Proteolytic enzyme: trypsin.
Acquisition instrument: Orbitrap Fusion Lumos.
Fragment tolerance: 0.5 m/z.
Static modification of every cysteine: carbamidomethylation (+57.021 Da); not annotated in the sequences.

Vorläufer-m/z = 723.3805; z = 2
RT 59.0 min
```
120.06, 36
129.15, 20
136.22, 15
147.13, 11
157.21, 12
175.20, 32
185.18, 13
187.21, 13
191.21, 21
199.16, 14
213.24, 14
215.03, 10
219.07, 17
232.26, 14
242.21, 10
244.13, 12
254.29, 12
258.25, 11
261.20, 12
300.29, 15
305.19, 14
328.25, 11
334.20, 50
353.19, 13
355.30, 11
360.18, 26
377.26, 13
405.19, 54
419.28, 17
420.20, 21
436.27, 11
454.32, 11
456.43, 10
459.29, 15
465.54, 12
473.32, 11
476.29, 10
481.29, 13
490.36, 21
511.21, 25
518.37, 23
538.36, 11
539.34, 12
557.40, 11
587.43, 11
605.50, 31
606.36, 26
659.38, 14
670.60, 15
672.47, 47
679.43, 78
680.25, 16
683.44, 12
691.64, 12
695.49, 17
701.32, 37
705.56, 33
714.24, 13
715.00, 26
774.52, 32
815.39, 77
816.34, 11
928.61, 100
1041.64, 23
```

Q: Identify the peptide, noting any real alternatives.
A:
1) FADAIINNQVQGR, almost certain, 99%

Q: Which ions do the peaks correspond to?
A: 157.21 = y1-H2O, 175.20 = y1, 191.21 = a2, 219.07 = b2, 232.26 = y2, 334.20 = b3, 360.18 = y3, 377.26 = a4, 405.19 = b4, 459.29 = y4, 490.36 = a5, 518.37 = b5, 587.43 = y5, 701.32 = y6, 815.39 = y7, 816.34 = y7 iso1, 928.61 = y8, 1041.64 = y9

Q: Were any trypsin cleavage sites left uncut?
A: Missed cleavages: none.

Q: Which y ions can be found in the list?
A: y1, y2, y3, y4, y5, y6, y7, y8 and y9.

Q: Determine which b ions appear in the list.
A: b2, b3, b4 and b5.

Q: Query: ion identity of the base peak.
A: m/z 928.61 is identified as y8, representing the last 8 residues (INNQVQGR), charge 1+.